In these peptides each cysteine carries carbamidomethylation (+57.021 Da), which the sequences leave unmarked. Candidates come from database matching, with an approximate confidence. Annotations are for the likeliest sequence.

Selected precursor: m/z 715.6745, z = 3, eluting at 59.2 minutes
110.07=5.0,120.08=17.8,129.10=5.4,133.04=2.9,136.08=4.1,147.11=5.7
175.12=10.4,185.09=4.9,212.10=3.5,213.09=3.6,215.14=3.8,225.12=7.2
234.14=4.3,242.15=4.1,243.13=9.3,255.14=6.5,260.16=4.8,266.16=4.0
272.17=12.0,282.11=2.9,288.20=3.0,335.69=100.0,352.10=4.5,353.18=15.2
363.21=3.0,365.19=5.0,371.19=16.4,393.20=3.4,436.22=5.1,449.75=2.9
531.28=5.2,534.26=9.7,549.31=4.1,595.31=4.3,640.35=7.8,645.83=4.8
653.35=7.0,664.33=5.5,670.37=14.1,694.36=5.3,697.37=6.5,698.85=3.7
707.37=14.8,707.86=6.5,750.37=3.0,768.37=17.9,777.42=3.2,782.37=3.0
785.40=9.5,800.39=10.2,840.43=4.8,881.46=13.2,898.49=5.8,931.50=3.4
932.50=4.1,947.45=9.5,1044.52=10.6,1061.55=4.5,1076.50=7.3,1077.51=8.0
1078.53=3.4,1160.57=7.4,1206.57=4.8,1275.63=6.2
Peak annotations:
m/z 175.12: y1
m/z 288.20: y2
m/z 640.35: y6
m/z 800.39: y7
m/z 947.45: y8
m/z 1076.50: y9
m/z 213.09: b2
m/z 782.37: b9
m/z 255.14: y4-NH3^2+
m/z 282.11: b3-H2O
m/z 185.09: a2
m/z 110.07: imm H
m/z 120.08: imm F
m/z 133.04: imm C(cam)
m/z 1077.51: y9 iso1
First choice: DPSGPAGSLTSVEFCGGTHLR - high, 90%
Mods: only the fixed ones
Elemental formula: C90H141N27O32S
Precursor mass error: +2.8 ppm
Matched intensity: 20%
Cleavages seen: 8 of 20
Protein's organism: Homo sapiens
Measured neutral mass: 2144.002 Da
Stretches of unproven order: D1-P2, S3-L9, T10-V12, G16-H19

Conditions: Sample source (organism): Homo sapiens. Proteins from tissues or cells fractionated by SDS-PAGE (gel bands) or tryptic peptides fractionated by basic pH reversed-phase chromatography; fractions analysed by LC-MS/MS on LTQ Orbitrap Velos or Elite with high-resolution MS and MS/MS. Experimental condition: clinical group: histologically normal; time: adult; material: spinal cord; extract: basic reversed-phase peptide fractionation; method: basic reversed-phase fractionation, LTQ Orbitrap Elite; fraction: 10. Tandem mass spectra were obtained by HCD.